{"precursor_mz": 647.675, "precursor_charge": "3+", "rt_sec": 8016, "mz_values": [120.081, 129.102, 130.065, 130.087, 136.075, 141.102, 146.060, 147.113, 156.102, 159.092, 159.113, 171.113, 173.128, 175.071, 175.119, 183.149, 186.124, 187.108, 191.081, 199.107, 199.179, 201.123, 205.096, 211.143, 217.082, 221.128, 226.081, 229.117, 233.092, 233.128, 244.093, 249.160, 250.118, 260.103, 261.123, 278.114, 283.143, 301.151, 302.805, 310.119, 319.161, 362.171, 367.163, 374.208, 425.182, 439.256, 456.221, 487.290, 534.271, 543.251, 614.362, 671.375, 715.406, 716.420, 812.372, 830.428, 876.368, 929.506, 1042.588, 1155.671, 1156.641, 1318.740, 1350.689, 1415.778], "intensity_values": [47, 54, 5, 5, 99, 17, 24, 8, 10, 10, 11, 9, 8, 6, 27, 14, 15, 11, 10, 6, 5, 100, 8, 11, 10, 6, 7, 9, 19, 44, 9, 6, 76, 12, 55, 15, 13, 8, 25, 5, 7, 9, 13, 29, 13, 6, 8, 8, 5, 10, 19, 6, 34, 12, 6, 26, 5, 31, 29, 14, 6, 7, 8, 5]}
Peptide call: NYFTPYIIVDTPVKDR
Match probability: 99%
Modifications: none
Molecular formula: C91H137N21O26
Monoisotopic mass: 1940.0044 Da
Backbone bonds with an ion: 11 of 15
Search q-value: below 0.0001
Organism: Proteus mirabilis
Residues the ladder does not order: N1-Y2, P12-D15
Interpreted peaks:
ion	m/z
y1	175.119
y5	614.362
y6	715.406
y7	830.428
y8	929.506
y9	1042.588
y10	1155.671
y11	1318.740
y12	1415.778
b2	278.114
b3	425.182
b2-H2O	260.103
a2	250.118
internal TPY	362.171
internal PYI	374.208
internal PYII	487.290
immonium F	120.081
immonium Y	136.075
Probable second peptide in the scan: DIQDSVSEDGKPLLDVWM[+15.9949]SHGDK (4+), giving y1 147.113, b2 229.117, y3 319.161, y4 456.221, y5 543.251, y7 876.368

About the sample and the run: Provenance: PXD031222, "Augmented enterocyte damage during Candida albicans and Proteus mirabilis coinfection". Organisms in this study: Candida albicans and Proteus mirabilis HI4320. Conditions of this sample: strain: HI4320; medium: KBM cell culture medium; treatment: none (unconditioned medium); time: 5 h. Cleaved with trypsin. The instrument in this experiment was Q Exactive HF.